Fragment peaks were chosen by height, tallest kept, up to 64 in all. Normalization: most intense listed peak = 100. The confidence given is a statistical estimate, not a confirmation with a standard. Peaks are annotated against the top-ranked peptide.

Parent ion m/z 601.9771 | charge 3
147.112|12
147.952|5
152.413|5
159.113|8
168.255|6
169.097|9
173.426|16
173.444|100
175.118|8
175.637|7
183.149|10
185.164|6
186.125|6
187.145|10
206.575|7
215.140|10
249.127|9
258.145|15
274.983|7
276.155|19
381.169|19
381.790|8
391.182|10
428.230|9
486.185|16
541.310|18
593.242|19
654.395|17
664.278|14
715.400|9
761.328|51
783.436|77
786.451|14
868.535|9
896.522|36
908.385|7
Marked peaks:
147.112 → y1
169.097 → int PA
258.145 → y2-H2O
276.155 → y2
381.169 → y7 2+
391.182 → y3
428.230 → b4
486.185 → int PASN(deam)D
541.310 → b5
593.242 → y5
654.395 → b6
664.278 → y6
761.328 → y7
783.436 → b7
896.522 → b8
Match: VRGDILEIFPASN(deam)DEK
Match confidence: 0.98
Mods: deamidation on N13; Molecular formula: C79H126N20O28; Matched intensity: 56%; Bonds covered: 11 of 15; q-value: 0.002; Source protein: UvrABC system protein B (uvrB, Q180R0); Taxon: Clostridioides difficile; Residues the ladder does not order: V1-D4, S12-N13

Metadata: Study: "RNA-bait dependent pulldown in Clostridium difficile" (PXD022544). Species of origin: Clostridioides difficile 630. Bait RNAs coupled to adaptor-biotin streptavidin Dynabeads M-270; lysate applied, washed, eluted with LDS sample buffer; LC-MS/MS on Orbitrap Fusion. Conditions of this sample: strain: 630; material: cell lysate; extract: RNA-bait pull-down eluate (streptavidin beads). Enzyme: trypsin. Instrument used: Orbitrap Fusion. Fragmentation used: HCD.